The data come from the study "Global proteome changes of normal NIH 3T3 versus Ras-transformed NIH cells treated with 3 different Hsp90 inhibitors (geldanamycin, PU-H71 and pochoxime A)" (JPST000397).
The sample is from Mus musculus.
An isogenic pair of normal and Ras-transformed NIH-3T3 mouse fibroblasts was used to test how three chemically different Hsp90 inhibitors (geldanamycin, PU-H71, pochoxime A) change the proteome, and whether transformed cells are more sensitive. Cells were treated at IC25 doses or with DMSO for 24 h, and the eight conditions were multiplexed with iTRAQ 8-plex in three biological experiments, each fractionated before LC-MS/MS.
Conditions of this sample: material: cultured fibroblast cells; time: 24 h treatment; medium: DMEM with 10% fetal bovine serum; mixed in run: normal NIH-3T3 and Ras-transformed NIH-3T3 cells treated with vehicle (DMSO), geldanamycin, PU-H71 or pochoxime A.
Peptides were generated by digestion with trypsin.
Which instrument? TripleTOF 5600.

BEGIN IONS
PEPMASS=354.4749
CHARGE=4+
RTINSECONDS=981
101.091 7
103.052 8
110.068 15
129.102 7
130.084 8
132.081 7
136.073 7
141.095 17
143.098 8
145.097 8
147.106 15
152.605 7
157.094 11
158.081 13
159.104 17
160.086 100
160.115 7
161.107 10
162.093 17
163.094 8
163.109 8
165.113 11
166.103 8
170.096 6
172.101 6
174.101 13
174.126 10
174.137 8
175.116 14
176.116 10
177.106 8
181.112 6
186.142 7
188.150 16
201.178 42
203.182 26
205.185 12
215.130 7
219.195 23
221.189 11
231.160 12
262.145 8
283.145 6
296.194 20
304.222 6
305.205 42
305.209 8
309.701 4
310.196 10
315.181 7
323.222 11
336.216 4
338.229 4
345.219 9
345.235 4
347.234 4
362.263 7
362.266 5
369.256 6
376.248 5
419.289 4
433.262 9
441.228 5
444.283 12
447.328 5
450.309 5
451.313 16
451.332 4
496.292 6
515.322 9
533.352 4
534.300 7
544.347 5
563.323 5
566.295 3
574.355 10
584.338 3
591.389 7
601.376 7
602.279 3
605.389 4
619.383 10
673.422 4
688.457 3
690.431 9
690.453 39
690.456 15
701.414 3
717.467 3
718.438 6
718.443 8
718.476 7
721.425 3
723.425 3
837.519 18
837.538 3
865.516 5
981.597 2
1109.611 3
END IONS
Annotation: a5 (837.519) | y1 (451.313) | a4 (690.456) | b1(2+) (231.160) | b3 (619.383) | b3(2+) (310.196) | b2-NH3 (515.322) | b5(2+) (433.262) | whole tag (305.209) | b4 (718.443) | a3 (591.389) | b3-H2O (601.376) | b5 (865.516) | y2-NH3 (533.352) | b4-NH3 (701.414)
Shortlist: {"[iTRAQ8plex]-RASVFVK[iTRAQ8plex]": "highly likely, 90%"}
PTMs: an iTRAQ 8-plex tag on the N-terminus and an iTRAQ 8-plex tag on K7; Chemical formula: C51[13C]14H111N17[15N]2O15; Calculated mass: 1413.8917 Da; Precursor mass error: -15.0 ppm; Bonds covered: 5 of 6; Protein: Hsc70-interacting protein (St13, Q99L47); Measured neutral mass: 1413.870 Da; Order not shown by the fragments: A2-S3